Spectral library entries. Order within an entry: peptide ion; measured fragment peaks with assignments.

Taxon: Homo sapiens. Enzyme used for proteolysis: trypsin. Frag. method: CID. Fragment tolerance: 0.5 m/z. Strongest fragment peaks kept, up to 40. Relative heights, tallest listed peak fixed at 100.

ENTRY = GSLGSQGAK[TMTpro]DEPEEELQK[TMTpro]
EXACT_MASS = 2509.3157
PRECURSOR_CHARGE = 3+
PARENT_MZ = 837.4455
m/z & int % & assignment \\
451.4 & 40 & y1 \\
562.4 & 34 & y2-NH3 \\
579.4 & 30 & y2 \\
580.4 & 12 & y2 13C \\
594.3 & 10 &  \\
603.3 & 30 & b10^2 \\
603.9 & 19 &  \\
619.4 & 14 &  \\
667.8 & 31 & b11^2 \\
668.4 & 30 &  \\
678.4 & 13 &  \\
692.5 & 35 & y3 \\
693.5 & 12 & y3 13C \\
706.4 & 14 &  \\
777.5 & 13 &  \\
816.4 & 18 &  \\
819.6 & 26 &  \\
820.5 & 16 &  \\
821.6 & 25 & y4 \\
822.5 & 14 & y4 13C \\
891.5 & 14 &  \\
910.4 & 11 & b15^2 \\
950.6 & 18 & y5 \\
962.6 & 46 & y11^2 \\
963.5 & 22 &  \\
967.0 & 14 & b16^2 \\
1031.0 & 14 & b17^2 \\
1031.5 & 11 &  \\
1175.6 & 17 &  \\
1176.1 & 20 &  \\
1176.7 & 100 & y7 \\
1177.7 & 79 & y7 13C \\
1178.1 & 28 &  \\
1178.6 & 51 &  \\
1179.3 & 46 &  \\
1305.7 & 13 & y8 \\
1306.7 & 11 & y8 13C \\
1334.7 & 14 & b11 \\
1420.7 & 12 & y9 \\
1421.7 & 14 &  \\
Conf.: almost certain

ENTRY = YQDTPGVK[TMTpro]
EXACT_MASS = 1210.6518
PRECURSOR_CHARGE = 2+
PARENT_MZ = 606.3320
m/z & int % & assignment \\
292.1 & 18 & b2 \\
407.1 & 12 & b3 \\
451.2 & 46 & y1 \\
451.7 & 7 &  \\
452.3 & 6 &  \\
490.2 & 7 & b4-H2O \\
508.2 & 43 & b4 \\
509.2 & 8 & b4 13C \\
548.3 & 11 &  \\
550.4 & 6 & y2 \\
573.8 & 6 &  \\
574.3 & 10 &  \\
580.5 & 6 &  \\
584.2 & 6 &  \\
584.8 & 10 &  \\
585.4 & 8 &  \\
588.2 & 7 & b5-NH3 \\
588.6 & 11 &  \\
589.6 & 7 &  \\
594.9 & 6 &  \\
597.3 & 37 & prec-H2O^2 \\
597.8 & 17 &  \\
598.3 & 6 &  \\
704.1 & 7 &  \\
704.5 & 100 & y4 \\
705.4 & 18 & y4 13C \\
743.2 & 9 & b7-H2O \\
745.4 & 6 &  \\
761.3 & 18 & b7 \\
762.4 & 9 & b7 13C \\
805.5 & 10 & y5 \\
920.5 & 18 & y6 \\
1051.6 & 10 &  \\
1052.5 & 9 &  \\
1053.5 & 9 &  \\
1054.5 & 8 &  \\
1055.6 & 9 &  \\
1056.6 & 12 &  \\
1057.6 & 21 &  \\
1058.6 & 11 &  \\
Conf.: almost certain

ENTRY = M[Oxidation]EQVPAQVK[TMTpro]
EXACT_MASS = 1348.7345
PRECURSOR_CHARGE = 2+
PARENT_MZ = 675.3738
m/z & int % & assignment \\
405.2 & 14 & b3 \\
410.7 & 3 &  \\
423.8 & 3 & y5^2 \\
440.2 & 3 &  \\
451.3 & 15 & y1 \\
476.3 & 11 & a4 \\
486.2 & 3 & b4-H2O \\
503.3 & 2 &  \\
504.3 & 46 & b4 \\
505.3 & 5 & b4 13C \\
537.4 & 3 & y7^2 \\
550.4 & 6 & y2 \\
560.3 & 6 &  \\
562.3 & 4 &  \\
604.4 & 8 &  \\
643.5 & 5 &  \\
647.4 & 4 &  \\
653.9 & 4 &  \\
654.4 & 3 & b6-H2O \\
657.4 & 8 &  \\
659.4 & 3 &  \\
660.4 & 5 & y3-H2O \\
661.4 & 2 &  \\
663.6 & 5 &  \\
663.9 & 3 &  \\
666.3 & 5 &  \\
666.9 & 6 &  \\
724.3 & 2 &  \\
749.5 & 2 & y4 \\
800.4 & 4 & b7 \\
845.7 & 2 &  \\
846.6 & 100 & y5 \\
847.6 & 19 & y5 13C \\
899.5 & 9 & b8 \\
900.4 & 2 & b8 13C \\
945.6 & 5 & y6 \\
1189.6 & 3 &  \\
1193.6 & 3 &  \\
1194.7 & 4 &  \\
1195.6 & 3 &  \\
Conf.: almost certain

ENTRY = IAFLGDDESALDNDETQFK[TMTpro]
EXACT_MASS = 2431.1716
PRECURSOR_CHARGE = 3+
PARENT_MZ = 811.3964
m/z & int % & assignment \\
451.3 & 88 & y1 \\
452.3 & 18 & y1 13C \\
491.4 & 46 &  \\
598.4 & 100 & y2 \\
599.4 & 32 & y2 13C \\
650.8 & 18 & y8^2 \\
651.3 & 17 &  \\
653.8 & 14 &  \\
685.3 & 9 &  \\
703.3 & 8 &  \\
707.4 & 17 & y9^2 \\
707.9 & 19 &  \\
726.5 & 19 & y3 \\
786.4 & 8 & y11^2 \\
786.9 & 8 &  \\
793.5 & 18 &  \\
794.4 & 15 &  \\
795.3 & 8 &  \\
799.6 & 12 &  \\
800.0 & 11 &  \\
854.4 & 8 & b16^2 \\
861.4 & 10 & b8 \\
908.9 & 9 & y13^2 or b17-H2O^2 \\
909.4 & 11 &  \\
918.4 & 8 &  \\
948.4 & 9 & b9 \\
949.4 & 8 &  \\
982.9 & 8 & b18-H2O^2 or b18-NH3^2 \\
991.4 & 28 &  \\
991.9 & 57 & b18^2 \\
992.5 & 29 &  \\
994.9 & 8 & y15^2 \\
1019.5 & 21 & b10 \\
1020.5 & 17 & b10 13C \\
1132.5 & 33 & b11 \\
1133.6 & 27 & b11 13C \\
1134.5 & 9 &  \\
1247.6 & 9 & b12 \\
1248.6 & 8 & b12 13C \\
1605.7 & 8 & b15 \\
Conf.: almost certain